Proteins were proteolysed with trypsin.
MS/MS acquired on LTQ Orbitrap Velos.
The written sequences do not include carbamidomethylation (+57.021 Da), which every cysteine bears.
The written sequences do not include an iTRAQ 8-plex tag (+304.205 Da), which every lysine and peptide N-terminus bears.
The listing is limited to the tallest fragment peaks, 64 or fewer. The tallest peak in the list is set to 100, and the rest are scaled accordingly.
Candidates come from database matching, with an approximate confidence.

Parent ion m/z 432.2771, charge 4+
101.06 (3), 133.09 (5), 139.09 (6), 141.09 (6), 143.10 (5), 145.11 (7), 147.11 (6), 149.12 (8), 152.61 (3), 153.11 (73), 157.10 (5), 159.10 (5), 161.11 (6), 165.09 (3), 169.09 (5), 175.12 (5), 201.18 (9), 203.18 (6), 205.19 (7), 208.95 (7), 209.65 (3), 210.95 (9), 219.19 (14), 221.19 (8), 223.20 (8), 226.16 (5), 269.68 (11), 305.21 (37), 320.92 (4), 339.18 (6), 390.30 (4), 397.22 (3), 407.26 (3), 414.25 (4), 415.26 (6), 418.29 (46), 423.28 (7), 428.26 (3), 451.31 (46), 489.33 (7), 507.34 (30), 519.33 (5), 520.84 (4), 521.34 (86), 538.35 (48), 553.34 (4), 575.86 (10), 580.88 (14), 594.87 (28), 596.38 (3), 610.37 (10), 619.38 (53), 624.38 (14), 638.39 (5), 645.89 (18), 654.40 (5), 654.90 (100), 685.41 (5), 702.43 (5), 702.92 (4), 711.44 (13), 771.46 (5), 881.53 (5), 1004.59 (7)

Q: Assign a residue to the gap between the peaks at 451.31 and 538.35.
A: Peak-to-peak difference 87.04; matches serine (S), residue mass 87.03.

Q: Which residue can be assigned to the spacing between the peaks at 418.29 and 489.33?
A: Peak-to-peak difference 71.04; matches alanine (A), residue mass 71.04.

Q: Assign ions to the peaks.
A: {"226.16": "y1++", "269.68": "y2++", "305.21": "whole tag", "390.30": "a1", "418.29": "b1", "423.28": "b5++", "428.26": "int(ASLR)", "451.31": "y1", "489.33": "b2", "519.33": "y6++", "521.34": "b7++", "538.35": "y2", "575.86": "y7++", "594.87": "b8++", "610.37": "y8-H2O++", "619.38": "y8++", "638.39": "b9++", "645.89": "y9-H2O++", "654.90": "y9++", "685.41": "y3", "881.53": "y5"}

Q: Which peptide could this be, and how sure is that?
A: IASLRPVFSK
Estimated confidence: 99%

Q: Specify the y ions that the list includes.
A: y1, y2, y3, y5, y6, y7, y8 and y9.

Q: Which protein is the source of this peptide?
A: Acetyl-CoA C-acyltransferase (PTTT1_LOCUS10789, A0A8J9T852), residues 56 to 65.